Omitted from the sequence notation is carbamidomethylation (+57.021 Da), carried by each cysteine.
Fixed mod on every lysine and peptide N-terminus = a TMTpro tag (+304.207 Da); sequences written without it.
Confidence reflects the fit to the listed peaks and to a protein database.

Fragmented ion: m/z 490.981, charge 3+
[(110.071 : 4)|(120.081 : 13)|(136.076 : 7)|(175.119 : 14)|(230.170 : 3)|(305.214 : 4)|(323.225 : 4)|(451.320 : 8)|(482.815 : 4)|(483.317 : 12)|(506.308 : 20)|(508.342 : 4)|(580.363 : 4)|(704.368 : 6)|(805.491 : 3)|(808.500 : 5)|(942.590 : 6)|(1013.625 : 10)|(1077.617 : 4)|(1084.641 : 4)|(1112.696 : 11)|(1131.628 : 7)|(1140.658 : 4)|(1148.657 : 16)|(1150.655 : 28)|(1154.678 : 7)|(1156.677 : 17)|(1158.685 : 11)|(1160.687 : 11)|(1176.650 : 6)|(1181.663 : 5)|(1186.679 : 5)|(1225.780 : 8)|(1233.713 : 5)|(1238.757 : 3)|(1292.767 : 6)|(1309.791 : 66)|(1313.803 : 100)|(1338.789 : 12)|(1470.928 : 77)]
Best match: LKDFIAR
Conf.: 0.40
Not ruled out: LKDFLAR, 0.20
These differ only by I and L, which have the same mass.
Fragment annotation (top candidate):
120.08 imm F
175.12 y1
305.21 intact tag
483.32 b3²⁺
506.31 y4
1112.70 b4
1225.78 b5
1470.93 parent

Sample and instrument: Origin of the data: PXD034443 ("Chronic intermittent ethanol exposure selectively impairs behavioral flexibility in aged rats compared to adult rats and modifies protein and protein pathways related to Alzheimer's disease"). Organism: Rattus norvegicus. Experimental condition: material: hippocampus; time: aged (70 weeks old at start); tmt mix: ethanol gavage and water gavage rats; fraction: 22. Enzyme used for proteolysis: trypsin. Spectra from Q Exactive HF.